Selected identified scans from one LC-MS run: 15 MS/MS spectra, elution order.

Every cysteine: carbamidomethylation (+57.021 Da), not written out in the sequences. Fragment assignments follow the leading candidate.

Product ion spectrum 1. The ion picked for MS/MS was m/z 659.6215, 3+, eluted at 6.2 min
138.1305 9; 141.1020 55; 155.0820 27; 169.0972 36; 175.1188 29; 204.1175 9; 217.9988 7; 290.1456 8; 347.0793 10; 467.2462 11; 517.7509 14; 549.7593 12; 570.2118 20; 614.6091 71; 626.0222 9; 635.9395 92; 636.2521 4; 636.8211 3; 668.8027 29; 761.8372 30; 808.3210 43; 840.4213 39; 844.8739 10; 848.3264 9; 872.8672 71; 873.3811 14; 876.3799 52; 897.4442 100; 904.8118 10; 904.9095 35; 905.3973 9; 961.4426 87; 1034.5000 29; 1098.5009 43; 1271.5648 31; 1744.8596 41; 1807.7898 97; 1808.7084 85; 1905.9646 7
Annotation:
* 175.1188 = y1
* 290.1456 = y2
* 961.4426 = y8
* 1098.5009 = y9
* 549.7593 = y9++
* 668.8027 = y11++
* 761.8372 = y13++
* 876.3799 = y16++
* 635.9395 = y18+++
* 169.0972 = b2
* 840.4213 = y7-CH4SO
* 897.4442 = y8-CH4SO
* 1034.5000 = y9-CH4SO
* 517.7509 = y9-CH4SO++
* 141.1020 = a2
Leading candidate: APGGGDADTHHGPIQM[Oxidation]EDR - fairly high, 90%
Backbone bonds with an ion: 9 of 18
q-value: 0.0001
Order not fixed by the main ion series: G4-D6, A7-D8, T9-H10, G12-E17

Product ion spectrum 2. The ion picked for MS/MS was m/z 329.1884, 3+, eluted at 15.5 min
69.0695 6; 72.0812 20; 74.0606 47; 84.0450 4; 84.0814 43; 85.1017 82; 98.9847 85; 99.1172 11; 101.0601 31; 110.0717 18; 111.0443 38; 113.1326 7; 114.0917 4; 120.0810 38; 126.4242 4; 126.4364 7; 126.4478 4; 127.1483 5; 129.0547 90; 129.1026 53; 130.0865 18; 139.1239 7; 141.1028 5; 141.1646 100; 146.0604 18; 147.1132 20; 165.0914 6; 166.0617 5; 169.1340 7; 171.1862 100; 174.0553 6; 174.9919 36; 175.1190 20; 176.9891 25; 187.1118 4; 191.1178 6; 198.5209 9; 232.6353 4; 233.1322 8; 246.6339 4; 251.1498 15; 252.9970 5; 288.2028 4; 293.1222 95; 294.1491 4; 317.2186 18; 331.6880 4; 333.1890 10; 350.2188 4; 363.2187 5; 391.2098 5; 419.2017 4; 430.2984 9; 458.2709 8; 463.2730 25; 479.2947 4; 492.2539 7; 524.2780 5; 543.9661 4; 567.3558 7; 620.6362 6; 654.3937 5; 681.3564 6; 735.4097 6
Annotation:
* 147.1132 = y1
* 74.0606 = y1++
* 317.2186 = y3
* 430.2984 = y4
* 567.3558 = y5
* 654.3937 = y6
* 363.2187 = y7++
* 419.2017 = b4
* 129.1026 = y1-H2O
* 130.0865 = y1-NH3
* 492.2539 = b5-CH4SO
* 233.1322 = a2
* 84.0814 = imm K-NH3
* 110.0717 = imm H
Leading candidate: M[Oxidation]LASHLGIK - fairly high, 90%
Backbone bonds with an ion: 6 of 8
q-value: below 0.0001
Order not fixed by the main ion series: M1-L2, G7-I8

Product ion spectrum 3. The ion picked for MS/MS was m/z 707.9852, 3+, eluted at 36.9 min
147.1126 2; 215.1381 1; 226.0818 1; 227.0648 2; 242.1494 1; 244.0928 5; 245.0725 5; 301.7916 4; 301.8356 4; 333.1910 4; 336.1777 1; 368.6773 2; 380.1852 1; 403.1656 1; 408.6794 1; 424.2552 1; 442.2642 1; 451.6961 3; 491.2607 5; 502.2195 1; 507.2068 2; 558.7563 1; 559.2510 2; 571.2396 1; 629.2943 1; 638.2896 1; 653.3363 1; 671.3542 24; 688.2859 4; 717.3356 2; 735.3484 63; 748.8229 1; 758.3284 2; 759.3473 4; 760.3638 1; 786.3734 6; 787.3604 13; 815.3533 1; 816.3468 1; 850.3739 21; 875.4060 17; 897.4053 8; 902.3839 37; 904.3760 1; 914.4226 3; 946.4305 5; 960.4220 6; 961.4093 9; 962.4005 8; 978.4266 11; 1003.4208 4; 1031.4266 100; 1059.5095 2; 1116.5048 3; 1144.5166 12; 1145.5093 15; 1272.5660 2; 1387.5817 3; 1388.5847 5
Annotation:
* 147.1126 = y1
* 333.1910 = y2
* 491.2607 = y4
* 638.2896 = y5
* 735.3484 = y6
* 850.3739 = y7
* 978.4266 = y8
* 559.2510 = b5
* 688.2859 = b6
* 787.3604 = b7
* 902.3839 = b8
* 451.6961 = b8++
* 1031.4266 = b9
* 1144.5166 = b10
* 1272.5660 = b11
* 1387.5817 = b12
* 816.3468 = b14++
* 671.3542 = y6-CH4SO
* 717.3356 = y6-H2O
* 786.3734 = y7-CH4SO
* 960.4220 = y8-H2O
* 961.4093 = y8-NH3
* 507.2068 = b9-H2O++
* 242.1494 = int. IQ
* 244.0928 = int. QD
* 403.1656 = int. PM[Oxidation]GT
Leading candidate: SGEEREVDEIQDPM[Oxidation]GTWK - high, 99%
Backbone bonds with an ion: 12 of 17
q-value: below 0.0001
Order not fixed by the main ion series: S1-R5, G15-T16

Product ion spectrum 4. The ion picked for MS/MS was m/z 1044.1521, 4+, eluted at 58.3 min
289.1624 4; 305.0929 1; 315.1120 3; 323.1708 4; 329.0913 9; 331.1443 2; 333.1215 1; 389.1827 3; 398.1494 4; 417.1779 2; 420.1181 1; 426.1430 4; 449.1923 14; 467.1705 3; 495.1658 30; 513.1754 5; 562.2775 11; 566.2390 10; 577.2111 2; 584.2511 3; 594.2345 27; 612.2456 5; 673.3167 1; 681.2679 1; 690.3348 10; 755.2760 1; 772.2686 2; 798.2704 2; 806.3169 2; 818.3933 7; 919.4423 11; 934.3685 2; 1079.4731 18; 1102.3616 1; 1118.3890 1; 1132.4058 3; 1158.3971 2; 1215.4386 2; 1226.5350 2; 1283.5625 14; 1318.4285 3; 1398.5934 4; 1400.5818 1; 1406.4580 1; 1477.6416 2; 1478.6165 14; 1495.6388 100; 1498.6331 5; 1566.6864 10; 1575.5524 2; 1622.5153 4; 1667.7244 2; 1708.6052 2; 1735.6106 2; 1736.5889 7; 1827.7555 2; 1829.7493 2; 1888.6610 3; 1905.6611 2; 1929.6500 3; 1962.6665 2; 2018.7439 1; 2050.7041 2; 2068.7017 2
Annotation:
* 289.1624 = y2
* 449.1923 = y3
* 562.2775 = y4
* 690.3348 = y5
* 818.3933 = y6
* 919.4423 = y7
* 1079.4731 = y8
* 1226.5350 = y9
* 1283.5625 = y10
* 1398.5934 = y11
* 1495.6388 = y12
* 1566.6864 = y13
* 1667.7244 = y14
* 1827.7555 = y15
* 329.0913 = b3
* 426.1430 = b4
* 513.1754 = b5
* 612.2456 = b6
* 772.2686 = b7
* 1132.4058 = b11
* 1929.6500 = b17
* 1477.6416 = y12-H2O
* 1478.6165 = y12-NH3
* 495.1658 = b5-H2O
* 594.2345 = b6-H2O
* 398.1494 = a4
* 584.2511 = a6
* 305.0929 = int. CSG
* 315.1120 = int. CGP
* 331.1443 = int. CGI
* 333.1215 = int. CTA
* 417.1779 = int. PDGF
* 420.1181 = int. CSGD
* 577.2111 = int. PDGFC
* 798.2704 = int. PHCCNE
Leading candidate: [Gln->pyro-Glu]-QCGPSVCSGDTPHCCNESCGICTAPDGFCTQQLCNR - high, 99%
Backbone bonds with an ion: 21 of 35
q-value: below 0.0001
Order not fixed by the main ion series: Q1-G3, S8-T11, P12-E17, S18-I21, N35-R36

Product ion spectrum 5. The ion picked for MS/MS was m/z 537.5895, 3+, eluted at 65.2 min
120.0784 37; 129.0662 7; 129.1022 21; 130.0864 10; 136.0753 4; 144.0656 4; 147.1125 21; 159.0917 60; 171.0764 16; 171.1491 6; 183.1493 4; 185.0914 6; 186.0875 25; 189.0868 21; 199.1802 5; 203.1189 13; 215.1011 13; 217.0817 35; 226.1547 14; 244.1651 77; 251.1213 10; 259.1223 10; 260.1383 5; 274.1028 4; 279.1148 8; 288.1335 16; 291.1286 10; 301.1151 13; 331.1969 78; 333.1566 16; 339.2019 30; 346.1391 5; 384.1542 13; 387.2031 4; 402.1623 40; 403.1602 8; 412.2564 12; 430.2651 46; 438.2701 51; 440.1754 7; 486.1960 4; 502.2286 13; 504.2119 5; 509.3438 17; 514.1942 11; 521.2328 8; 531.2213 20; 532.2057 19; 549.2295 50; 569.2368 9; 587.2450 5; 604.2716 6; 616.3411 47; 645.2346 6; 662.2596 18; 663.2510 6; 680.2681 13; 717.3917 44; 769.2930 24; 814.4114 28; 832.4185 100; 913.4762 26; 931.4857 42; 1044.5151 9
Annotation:
* 147.1125 = y1
* 244.1651 = y2
* 331.1969 = y3
* 430.2651 = y4
* 616.3411 = y5
* 717.3917 = y6
* 832.4185 = y7
* 931.4857 = y8
* 217.0817 = b2
* 274.1028 = b3
* 402.1623 = b4
* 549.2295 = b5
* 680.2681 = b6
* 129.1022 = y1-H2O
* 130.0864 = y1-NH3
* 226.1547 = y2-H2O
* 412.2564 = y4-H2O
* 814.4114 = y7-H2O
* 913.4762 = y8-H2O
* 1044.5151 = y9-H2O
* 384.1542 = b4-H2O
* 531.2213 = b5-H2O
* 532.2057 = b5-NH3
* 662.2596 = b6-H2O
* 189.0868 = a2
* 521.2328 = a5
* 185.0914 = int. SP
* 186.0875 = int. GQ
* 215.1011 = int. VD
* 251.1213 = int. FM-CO
* 260.1383 = int. TW-CO
* 279.1148 = int. FM
* 288.1335 = int. TW
* 301.1151 = int. DGQ
* 333.1566 = int. GQF
* 387.2031 = int. TWV
* 403.1602 = int. DTW
* 502.2286 = int. VDTW
* 120.0784 = imm F
* 159.0917 = imm W
Leading candidate: TDGQFMVDTWVSPK - high, 99%
Backbone bonds with an ion: 12 of 13
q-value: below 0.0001
Order not fixed by the main ion series: T1-D2

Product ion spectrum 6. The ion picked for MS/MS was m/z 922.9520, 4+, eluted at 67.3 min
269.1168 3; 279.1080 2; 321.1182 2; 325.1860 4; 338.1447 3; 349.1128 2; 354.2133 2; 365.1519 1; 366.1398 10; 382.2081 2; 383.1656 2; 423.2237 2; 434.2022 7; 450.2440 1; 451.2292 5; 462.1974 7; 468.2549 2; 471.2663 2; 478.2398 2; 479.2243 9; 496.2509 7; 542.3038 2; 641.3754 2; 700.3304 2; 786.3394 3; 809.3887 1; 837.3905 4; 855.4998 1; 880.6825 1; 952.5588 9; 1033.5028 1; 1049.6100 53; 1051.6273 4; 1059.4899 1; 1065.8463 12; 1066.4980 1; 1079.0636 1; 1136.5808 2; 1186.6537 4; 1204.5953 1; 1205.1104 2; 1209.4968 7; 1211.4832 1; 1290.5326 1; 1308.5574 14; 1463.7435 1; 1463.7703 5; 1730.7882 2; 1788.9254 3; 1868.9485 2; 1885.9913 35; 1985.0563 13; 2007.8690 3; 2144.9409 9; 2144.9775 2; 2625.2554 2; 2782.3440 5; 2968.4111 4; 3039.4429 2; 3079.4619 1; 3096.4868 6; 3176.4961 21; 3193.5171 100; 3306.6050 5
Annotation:
* 471.2663 = y5
* 542.3038 = y6
* 641.3754 = y7
* 855.4998 = y9
* 952.5588 = y10
* 1049.6100 = y11
* 1186.6537 = y12
* 1463.7703 = y14
* 1788.9254 = y17
* 1885.9913 = y18
* 1985.0563 = y19
* 1079.0636 = y21++
* 1204.5953 = y23++
* 2782.3440 = y27
* 2968.4111 = y28
* 3039.4429 = y29
* 3096.4868 = y30
* 3193.5171 = y31
* 3306.6050 = y32
* 383.1656 = b4
* 496.2509 = b5
* 1868.9485 = y18-NH3
* 3079.4619 = y30-NH3
* 3176.4961 = y31-NH3
* 365.1519 = b4-H2O
* 366.1398 = b4-NH3
* 478.2398 = b5-H2O
* 479.2243 = b5-NH3
* 786.3394 = b16-H2O++
* 468.2549 = a5
* 325.1860 = int. PNL
* 382.2081 = int. GPNL
* 423.2237 = int. PPLD
* 700.3304 = int. PPLDYN
Leading candidate: NGPNLPGAWSATDHNGDVPPLDYNHPPTIVAPAGAR - high, 99%
Backbone bonds with an ion: 19 of 35
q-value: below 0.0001
Order not fixed by the main ion series: N1-N4, S10-D13, H14-N15, G16-D17, P20-D22, Y23-N24, T28-I29, P32-R36

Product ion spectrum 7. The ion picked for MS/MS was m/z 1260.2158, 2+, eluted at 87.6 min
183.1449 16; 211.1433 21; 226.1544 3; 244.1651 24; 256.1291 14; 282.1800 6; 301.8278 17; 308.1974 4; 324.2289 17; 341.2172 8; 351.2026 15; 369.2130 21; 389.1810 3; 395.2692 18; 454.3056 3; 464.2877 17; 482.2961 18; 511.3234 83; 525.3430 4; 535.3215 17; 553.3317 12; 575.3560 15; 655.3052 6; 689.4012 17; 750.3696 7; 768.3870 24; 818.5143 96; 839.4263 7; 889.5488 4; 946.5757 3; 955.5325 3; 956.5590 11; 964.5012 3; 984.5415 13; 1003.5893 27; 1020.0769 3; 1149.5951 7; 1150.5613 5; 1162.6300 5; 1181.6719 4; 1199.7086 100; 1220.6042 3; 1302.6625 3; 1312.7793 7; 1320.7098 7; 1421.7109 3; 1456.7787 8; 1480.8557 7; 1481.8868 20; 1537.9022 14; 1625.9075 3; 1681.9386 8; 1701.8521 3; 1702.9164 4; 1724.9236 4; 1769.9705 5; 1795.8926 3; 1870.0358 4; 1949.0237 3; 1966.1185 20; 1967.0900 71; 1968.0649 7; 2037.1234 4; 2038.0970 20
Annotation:
* 244.1651 = y2
* 511.3234 = y5
* 818.5143 = y8
* 889.5488 = y9
* 946.5757 = y10
* 1003.5893 = y11
* 1199.7086 = y13
* 1537.9022 = y17
* 1870.0358 = y21
* 1967.0900 = y22
* 256.1291 = b3
* 369.2130 = b4
* 482.2961 = b5
* 553.3317 = b6
* 1320.7098 = b15
* 226.1544 = y2-H2O
* 351.2026 = b4-H2O
* 464.2877 = b5-H2O
* 535.3215 = b6-H2O
* 964.5012 = b11-H2O
* 341.2172 = a4
* 211.1433 = int. PI
* 282.1800 = int. API
* 308.1974 = int. PPI
* 324.2289 = int. PII
* 575.3560 = int. PPIPGL
Leading candidate: SAPIIAPTSGSGPALPVGGAPPIPGLPK - high, 99%
Backbone bonds with an ion: 13 of 27
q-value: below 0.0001
Order not fixed by the main ion series: S1-P3, T8-S11, G12-L15, P16-V17, P21-I23, P24-L26, P27-K28

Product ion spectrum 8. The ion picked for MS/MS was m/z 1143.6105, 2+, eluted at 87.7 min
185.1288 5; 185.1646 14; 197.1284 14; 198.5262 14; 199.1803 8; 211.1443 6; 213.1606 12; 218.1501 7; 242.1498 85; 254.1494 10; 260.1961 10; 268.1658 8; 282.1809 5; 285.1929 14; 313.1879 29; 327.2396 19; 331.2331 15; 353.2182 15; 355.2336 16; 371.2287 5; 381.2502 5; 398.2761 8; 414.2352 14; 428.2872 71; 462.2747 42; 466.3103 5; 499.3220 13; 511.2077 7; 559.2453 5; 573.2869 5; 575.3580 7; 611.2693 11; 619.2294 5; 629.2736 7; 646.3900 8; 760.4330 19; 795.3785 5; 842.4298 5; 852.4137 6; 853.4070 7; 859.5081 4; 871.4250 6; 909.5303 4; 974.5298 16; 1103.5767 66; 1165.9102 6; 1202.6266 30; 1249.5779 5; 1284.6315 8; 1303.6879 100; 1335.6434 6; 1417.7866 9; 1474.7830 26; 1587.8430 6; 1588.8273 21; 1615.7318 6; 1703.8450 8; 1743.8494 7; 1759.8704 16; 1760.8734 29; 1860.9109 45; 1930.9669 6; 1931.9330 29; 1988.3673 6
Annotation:
* 260.1961 = y2
* 331.2331 = y3
* 462.2747 = y4
* 575.3580 = y5
* 646.3900 = y6
* 760.4330 = y7
* 859.5081 = y8
* 974.5298 = y9
* 1103.5767 = y10
* 1202.6266 = y11
* 1303.6879 = y12
* 1587.8430 = y15
* 1759.8704 = y17
* 1860.9109 = y18
* 242.1498 = b3
* 355.2336 = b4
* 852.4137 = b10-H2O
* 853.4070 = b10-NH3
* 327.2396 = a4
* 185.1288 = int. AL
* 371.2287 = int. GITV
* 1760.8734 = y17 isotope
Leading candidate: GALIATGDNGITVEDVNAIMAIK - high, 99%
Backbone bonds with an ion: 16 of 22
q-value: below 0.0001
Order not fixed by the main ion series: G1-L3, G7-D8, N9-I11, I22-K23

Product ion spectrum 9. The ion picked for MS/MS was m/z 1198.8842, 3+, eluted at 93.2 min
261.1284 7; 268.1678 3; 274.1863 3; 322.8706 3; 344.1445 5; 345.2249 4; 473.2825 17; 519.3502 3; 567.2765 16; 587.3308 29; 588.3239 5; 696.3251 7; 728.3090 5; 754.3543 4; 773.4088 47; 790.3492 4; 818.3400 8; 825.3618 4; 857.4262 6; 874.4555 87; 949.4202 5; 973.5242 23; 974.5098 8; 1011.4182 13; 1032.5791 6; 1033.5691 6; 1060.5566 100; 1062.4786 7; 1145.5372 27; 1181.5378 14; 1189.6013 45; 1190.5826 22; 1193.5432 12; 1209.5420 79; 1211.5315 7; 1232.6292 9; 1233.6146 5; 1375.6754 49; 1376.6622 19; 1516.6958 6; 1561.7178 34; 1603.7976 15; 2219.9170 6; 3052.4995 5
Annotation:
* 274.1863 = y2
* 345.2249 = y3
* 473.2825 = y5
* 587.3308 = y6
* 773.4088 = y7
* 874.4555 = y8
* 973.5242 = y9
* 1060.5566 = y10
* 1189.6013 = y11
* 1375.6754 = y12
* 1561.7178 = y14
* 1193.5432 = y22++
* 261.1284 = b2
* 818.3400 = b7
* 1062.4786 = b9
* 1209.5420 = b10
* 857.4262 = y8-NH3
* 754.3543 = b7-CH4SO
* 1145.5372 = b10-CH4SO
* 268.1678 = int. PLG
* 567.2765 = int. PPLGSD
Leading candidate: LM[Oxidation]FGTDHPFFPPLGSDEEGEWESVTWNGAAVR - fairly high, 90%
Backbone bonds with an ion: 15 of 31
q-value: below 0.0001
Order not fixed by the main ion series: L1-M2, F3-H7, P8-F9, P11-E18, G19-E20, G28-A29, V31-R32

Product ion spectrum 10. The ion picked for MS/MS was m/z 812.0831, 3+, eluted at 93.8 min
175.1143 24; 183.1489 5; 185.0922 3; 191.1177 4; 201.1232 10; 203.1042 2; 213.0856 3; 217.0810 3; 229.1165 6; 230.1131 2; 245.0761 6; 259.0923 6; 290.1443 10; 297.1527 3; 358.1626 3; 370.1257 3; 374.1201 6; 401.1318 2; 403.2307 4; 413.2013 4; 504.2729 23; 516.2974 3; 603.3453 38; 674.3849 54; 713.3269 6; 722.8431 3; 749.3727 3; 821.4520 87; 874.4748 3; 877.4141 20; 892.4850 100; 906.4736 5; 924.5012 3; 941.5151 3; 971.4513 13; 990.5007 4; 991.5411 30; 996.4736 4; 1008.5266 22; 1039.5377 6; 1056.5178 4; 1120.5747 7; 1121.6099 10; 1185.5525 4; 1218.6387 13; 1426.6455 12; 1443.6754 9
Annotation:
* 290.1443 = y2
* 403.2307 = y3
* 504.2729 = y4
* 603.3453 = y5
* 674.3849 = y6
* 821.4520 = y7
* 892.4850 = y8
* 991.5411 = y9
* 230.1131 = b2
* 941.5151 = b8
* 1443.6754 = b12
* 874.4748 = y8-H2O
* 213.0856 = b2-NH3
* 924.5012 = b8-NH3
* 1039.5377 = b9-NH3
* 1426.6455 = b12-NH3
* 713.3269 = b12-H2O++
* 201.1232 = int. VT
* 217.0810 = int. TD
* 229.1165 = int. DI
* 245.0761 = int. DE
* 259.0923 = int. EE
* 374.1201 = int. DEE
Leading candidate: QTDIKEILDEEEVAFAVTLDR - high, 99%
Backbone bonds with an ion: 10 of 20
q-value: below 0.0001
Order not fixed by the main ion series: Q1-T2, D3-L8, D9-E12, D20-R21

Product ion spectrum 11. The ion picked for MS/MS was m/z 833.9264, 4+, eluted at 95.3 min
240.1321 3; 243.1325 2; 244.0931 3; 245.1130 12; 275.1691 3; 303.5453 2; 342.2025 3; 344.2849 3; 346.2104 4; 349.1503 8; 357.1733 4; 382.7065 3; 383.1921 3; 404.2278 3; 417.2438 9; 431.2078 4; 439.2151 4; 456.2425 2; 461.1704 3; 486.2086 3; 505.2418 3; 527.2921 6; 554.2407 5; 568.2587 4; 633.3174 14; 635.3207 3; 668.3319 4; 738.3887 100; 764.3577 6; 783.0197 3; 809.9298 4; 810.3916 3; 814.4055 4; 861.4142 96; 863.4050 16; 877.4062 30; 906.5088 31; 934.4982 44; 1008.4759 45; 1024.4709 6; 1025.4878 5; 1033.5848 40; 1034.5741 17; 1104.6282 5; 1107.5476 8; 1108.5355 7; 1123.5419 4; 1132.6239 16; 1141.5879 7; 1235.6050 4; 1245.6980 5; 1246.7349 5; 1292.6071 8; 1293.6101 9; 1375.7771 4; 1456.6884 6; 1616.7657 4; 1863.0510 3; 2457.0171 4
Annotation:
* 275.1691 = y2
* 346.2104 = y3
* 417.2438 = y4
* 633.3174 = y6
* 764.3577 = y7
* 861.4142 = y8
* 431.2078 = y8++
* 1008.4759 = y9
* 1107.5476 = y10
* 1235.6050 = y11
* 527.2921 = b5
* 738.3887 = b7
* 934.4982 = b9
* 1033.5848 = b10
* 906.5088 = a9
* 243.1325 = int. LE
* 244.0931 = int. EN
* 342.2025 = int. VLE
* 349.1503 = int. YGQ
* 357.1733 = int. LEN
* 456.2425 = int. VLEN
Leading candidate: AAIRDPNPVVVLENELM[Oxidation]YGQVFPMSEAAQK - fairly high, 90%
Backbone bonds with an ion: 13 of 29
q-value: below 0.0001
Order not fixed by the main ion series: A1-D5, P6-N7, P8-V9, V11-G19, S25-E26, Q29-K30

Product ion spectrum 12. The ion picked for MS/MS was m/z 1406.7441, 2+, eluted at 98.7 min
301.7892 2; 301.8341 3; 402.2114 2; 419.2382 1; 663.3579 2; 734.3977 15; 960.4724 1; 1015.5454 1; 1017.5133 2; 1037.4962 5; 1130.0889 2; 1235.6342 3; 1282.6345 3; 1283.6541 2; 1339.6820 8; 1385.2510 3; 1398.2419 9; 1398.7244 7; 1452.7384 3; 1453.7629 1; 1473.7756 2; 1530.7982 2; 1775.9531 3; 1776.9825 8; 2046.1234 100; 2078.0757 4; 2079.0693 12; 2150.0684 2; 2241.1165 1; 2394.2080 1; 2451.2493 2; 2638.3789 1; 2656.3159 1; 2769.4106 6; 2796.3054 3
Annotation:
* 419.2382 = y3
* 663.3579 = y5
* 734.3977 = y6
* 1017.5133 = y9
* 1282.6345 = y12
* 1339.6820 = y13
* 1452.7384 = y14
* 1775.9531 = y17
* 2046.1234 = y19
* 1037.4962 = b9
* 1530.7982 = b14
* 2079.0693 = b20
* 2394.2080 = b23
* 2638.3789 = b25
* 402.2114 = y3-NH3
* 2451.2493 = y23-H2O
* 1398.2419 = parent-NH3++
Leading candidate: [Acetyl]-TSLPNPDNRPLLIGPPAGPEAPFPFR - fairly high, 90%
Backbone bonds with an ion: 10 of 25
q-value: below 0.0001
Order not fixed by the main ion series: T1-D7, N8-R9, P10-L12, P15-A17, G18-E20, P22-F23, P24-F25

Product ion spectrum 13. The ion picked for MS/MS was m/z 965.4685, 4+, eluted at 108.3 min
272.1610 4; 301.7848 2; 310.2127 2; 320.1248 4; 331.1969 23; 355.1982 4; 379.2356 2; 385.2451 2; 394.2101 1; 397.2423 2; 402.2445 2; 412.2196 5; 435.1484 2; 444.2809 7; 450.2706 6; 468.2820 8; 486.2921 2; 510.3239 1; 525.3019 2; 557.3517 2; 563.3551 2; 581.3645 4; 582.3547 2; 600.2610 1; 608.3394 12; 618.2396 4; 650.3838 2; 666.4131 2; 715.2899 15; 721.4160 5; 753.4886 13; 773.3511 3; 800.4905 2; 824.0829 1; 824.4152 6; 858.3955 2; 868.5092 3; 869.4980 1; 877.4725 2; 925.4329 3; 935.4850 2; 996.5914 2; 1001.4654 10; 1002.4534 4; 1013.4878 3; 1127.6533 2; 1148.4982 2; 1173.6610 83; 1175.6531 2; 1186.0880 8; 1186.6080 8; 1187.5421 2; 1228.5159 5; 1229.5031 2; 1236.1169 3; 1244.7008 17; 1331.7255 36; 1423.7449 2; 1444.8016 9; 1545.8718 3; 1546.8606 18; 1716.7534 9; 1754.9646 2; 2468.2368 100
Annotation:
* 331.1969 = y3
* 444.2809 = y4
* 753.4886 = y7
* 868.5092 = y8
* 996.5914 = y9
* 1127.6533 = y10
* 877.4725 = y16++
* 1186.0880 = y21++
* 2468.2368 = y22
* 773.3511 = b7
* 1001.4654 = b9
* 1187.5421 = b11-H2O
* 310.2127 = int. PVI
* 320.1248 = int. DFG
* 435.1484 = int. DFGD
* 600.2610 = int. PPEFE
* 618.2396 = int. PEFED
* 715.2899 = int. PPEFED
Leading candidate: MIVDQADLDFGDAPPEFEDPIMGDLMKDPVILPSK - fairly high, 90%
Backbone bonds with an ion: 11 of 34
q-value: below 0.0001
Order not fixed by the main ion series: M1-D7, L8-D9, F10-A13, P15-D19, P20-L25, P29-I31, P33-K35
Apparently also in the isolation window: ASLLTLSAPEFTALIGGLR (2+, m/z 965.55): b3 272.1610, b4 385.2451, y4 402.2445, b5 486.2921, y11 1173.6610, y12 1244.7008, y13 1331.7255

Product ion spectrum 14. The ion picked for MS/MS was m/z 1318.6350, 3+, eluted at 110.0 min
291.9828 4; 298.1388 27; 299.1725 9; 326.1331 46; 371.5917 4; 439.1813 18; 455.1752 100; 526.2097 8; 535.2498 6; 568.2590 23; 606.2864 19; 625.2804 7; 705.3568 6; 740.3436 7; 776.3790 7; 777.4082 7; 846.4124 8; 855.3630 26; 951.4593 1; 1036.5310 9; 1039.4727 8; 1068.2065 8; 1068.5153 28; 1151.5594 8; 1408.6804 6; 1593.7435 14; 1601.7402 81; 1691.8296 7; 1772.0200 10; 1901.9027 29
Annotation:
* 535.2498 = y4
* 606.2864 = y5
* 705.3568 = y6
* 776.3790 = y7
* 1036.5310 = y9
* 1151.5594 = y10
* 1901.9027 = y17
* 951.4593 = y17++
* 326.1331 = b3
* 455.1752 = b4
* 568.2590 = b5
* 625.2804 = b6
* 298.1388 = a3
* 299.1725 = int. LGQ
* 439.1813 = int. PPED
* 526.2097 = int. PPEDS
Leading candidate: [Gln->pyro-Glu]-QDVELGQPPEDSITDLAFNPNPADQKDFLAVASWDK - fairly high, 90%
Backbone bonds with an ion: 11 of 35
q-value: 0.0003
Order not fixed by the main ion series: Q1-V3, Q7-N19, P20-K26, F28-L29, S33-K36

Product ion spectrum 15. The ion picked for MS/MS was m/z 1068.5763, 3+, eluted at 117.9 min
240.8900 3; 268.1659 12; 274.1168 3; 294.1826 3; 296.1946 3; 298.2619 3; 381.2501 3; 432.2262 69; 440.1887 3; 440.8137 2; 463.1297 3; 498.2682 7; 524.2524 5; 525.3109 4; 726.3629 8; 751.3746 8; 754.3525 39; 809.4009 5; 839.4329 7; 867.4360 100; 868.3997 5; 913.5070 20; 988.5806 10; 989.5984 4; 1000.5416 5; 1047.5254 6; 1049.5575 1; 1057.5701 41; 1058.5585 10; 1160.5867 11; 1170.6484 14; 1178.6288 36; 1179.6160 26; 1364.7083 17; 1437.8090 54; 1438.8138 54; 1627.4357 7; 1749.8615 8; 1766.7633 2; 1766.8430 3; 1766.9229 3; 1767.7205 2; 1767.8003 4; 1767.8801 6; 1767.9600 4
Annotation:
* 432.2262 = y4
* 913.5070 = y9
* 1000.5416 = y10
* 1057.5701 = y11
* 1170.6484 = y12
* 1437.8090 = y15
* 524.2524 = b5
* 754.3525 = b7
* 867.4360 = b8
* 1178.6288 = b11
* 1364.7083 = b12
* 726.3629 = b13++
* 1766.9229 = b16
* 1047.5254 = b10-H2O
* 268.1659 = int. PAV
* 274.1168 = int. WS
* 296.1946 = int. PVV
* 381.2501 = int. LPAV
* 498.2682 = int. PTLW
* 1438.8138 = y15 isotope
Leading candidate: HSLDAMVLPTLWSTTLPAVLGSPVVSVPMGK - fairly high, 90%
Backbone bonds with an ion: 12 of 30
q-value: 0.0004
Order not fixed by the main ion series: H1-A5, M6-V7, P9-L11, T14-L16, P17-V19, P23-V27, P28-K31

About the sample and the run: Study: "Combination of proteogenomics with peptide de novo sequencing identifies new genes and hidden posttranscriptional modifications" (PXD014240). The sample originates from Sordaria macrospora. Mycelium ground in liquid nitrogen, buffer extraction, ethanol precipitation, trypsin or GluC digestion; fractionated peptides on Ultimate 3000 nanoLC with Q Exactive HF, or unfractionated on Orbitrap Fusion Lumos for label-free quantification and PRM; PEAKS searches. Conditions of this sample: strain: R19027 (wild type); genotype: wild type; genome: PRJNA391581; material: mycelium; time: 7 days; medium: BMM liquid medium; method: trypsin digestion, pH 8. Digestion was done with trypsin.